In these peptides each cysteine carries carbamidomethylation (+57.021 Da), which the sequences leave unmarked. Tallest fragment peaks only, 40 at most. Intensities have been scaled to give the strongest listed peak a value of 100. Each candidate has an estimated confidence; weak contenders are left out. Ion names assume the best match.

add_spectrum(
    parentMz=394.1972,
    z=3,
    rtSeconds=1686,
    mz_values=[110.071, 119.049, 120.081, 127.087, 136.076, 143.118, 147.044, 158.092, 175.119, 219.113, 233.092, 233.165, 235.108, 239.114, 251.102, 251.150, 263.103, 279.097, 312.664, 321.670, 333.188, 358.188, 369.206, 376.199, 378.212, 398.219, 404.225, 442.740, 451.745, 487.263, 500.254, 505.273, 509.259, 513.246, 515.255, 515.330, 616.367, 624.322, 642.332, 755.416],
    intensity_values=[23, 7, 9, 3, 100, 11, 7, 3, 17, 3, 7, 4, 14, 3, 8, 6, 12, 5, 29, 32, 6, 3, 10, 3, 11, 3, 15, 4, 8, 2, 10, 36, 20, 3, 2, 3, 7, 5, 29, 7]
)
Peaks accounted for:
* 175.119 = y1
* 333.188 = y3
* 404.225 = y4
* 505.273 = y5
* 642.332 = y6
* 321.670 = y6++
* 755.416 = y7
* 378.212 = y7++
* 451.745 = y8++
* 509.259 = y9++
* 279.097 = b2
* 158.092 = y1-NH3
* 487.263 = y5-H2O
* 624.322 = y6-H2O
* 312.664 = y6-H2O++
* 369.206 = y7-H2O++
* 442.740 = y8-H2O++
* 500.254 = y9-H2O++
* 251.102 = a2
* 235.108 = internal-DF-CO
* 239.114 = internal-HT
* 251.150 = internal-LH
* 263.103 = internal-DF
* 398.219 = internal-FLH
* 513.246 = internal-DFLH
* 110.071 = immonium H
* 120.081 = immonium F
* 136.076 = immonium Y
What it could be:
* YDFLHTAGTR, almost certain, 99%
Modifications: none | Calculated monoisotopic mass: 1179.5673 Da | Error: +2.1 ppm | Matched intensity: 88% | Cleavages seen: 8 of 9 | Organism: Homo sapiens | Precursor neutral mass: 1179.570 Da | Stretches of unproven order: G8-T9

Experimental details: Taxonomy: Homo sapiens. The peptides come from proteins digested with trypsin. The fragmentation method was HCD.